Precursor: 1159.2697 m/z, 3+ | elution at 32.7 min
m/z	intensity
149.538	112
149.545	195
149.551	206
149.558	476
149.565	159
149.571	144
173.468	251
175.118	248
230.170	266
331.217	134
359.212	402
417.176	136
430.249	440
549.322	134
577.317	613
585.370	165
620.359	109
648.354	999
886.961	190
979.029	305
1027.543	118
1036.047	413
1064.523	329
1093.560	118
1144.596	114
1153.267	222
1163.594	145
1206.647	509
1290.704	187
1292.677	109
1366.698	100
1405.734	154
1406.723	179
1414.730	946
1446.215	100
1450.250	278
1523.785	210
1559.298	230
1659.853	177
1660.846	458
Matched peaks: y1 = 175.118, y5 = 585.370, y12 = 1290.704, y18^2+ = 979.029, y19^2+ = 1036.047, y22^2+ = 1206.647, y24^2+ = 1292.677, y26^2+ = 1414.730, y27^2+ = 1450.250, y28^2+ = 1523.785, y29^2+ = 1559.298, b1 = 359.212, b2 = 430.249, b3 = 577.317, b4 = 648.354, b8 = 1064.523, b9 = 1163.594, b14^2+ = 886.961, b18^2+ = 1093.560, b25^2+ = 1446.215, a1 = 331.217, a3 = 549.322, a4 = 620.359, prec-H2O^3+ = 1153.267, int(PFGD) = 417.176, whole tag = 230.170
First choice: [TMT6plex]-EAFAPFGDVIENPRPTTNPSSFSSLPLLSR - highly likely, 90%
Modified residues: a TMT 6/10/11-plex tag on the N-terminus | Precursor error: -3.3 ppm | Explained intensity: 74% | Cleavages seen: 13 of 29 | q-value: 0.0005 | Organism: Chaetomium thermophilum | Neutral mass: 3474.787 Da | Residues the ladder does not order: P5-F6, G7-D8, I10-E11, P13-R14, P15-N18, P19-L25, P26-S29

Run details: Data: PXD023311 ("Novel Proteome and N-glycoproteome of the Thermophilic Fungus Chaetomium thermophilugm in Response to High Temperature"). The specimen is from Thermochaetoides thermophila. Conditions of this sample: strain: CGMCC 3.17990; material: mycelium; medium: CCM medium; time: 3 days growth; temperature: 30, 50 and 55 °C mixed in one TMT set; fraction: 16. Protease: trypsin. Instrument = Q Exactive Plus; fragmentation = HCD.